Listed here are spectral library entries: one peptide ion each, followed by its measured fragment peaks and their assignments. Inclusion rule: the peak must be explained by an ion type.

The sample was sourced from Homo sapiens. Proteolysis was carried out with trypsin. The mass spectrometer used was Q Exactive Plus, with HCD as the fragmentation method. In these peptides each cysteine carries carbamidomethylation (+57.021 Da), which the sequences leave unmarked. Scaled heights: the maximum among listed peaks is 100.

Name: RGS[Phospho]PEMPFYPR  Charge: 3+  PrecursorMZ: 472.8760
102.056 5 imm E
104.053 45 imm M
112.087 6 imm R-NH3
120.081 5 imm F
136.076 15 imm Y
175.119 47 y1
214.130 42 b2
217.134 39 int PF-CO
245.128 30 int PF
255.145 37 y2-NH3
272.172 26 y2
283.151 70 b3-H3PO4
340.181 30 y5(2+)
380.205 20 b4-H3PO4
381.127 16 b3
408.191 6 int PFY
418.208 12 y3-NH3
435.237 40 y3
509.245 47 b5-H3PO4
579.230 22 a5
582.303 65 y4
607.223 72 b5
640.283 11 b6-H3PO4
679.356 100 y5
710.264 5 a6
738.262 13 b6
810.395 10 y6
Confidence in the match: 0.99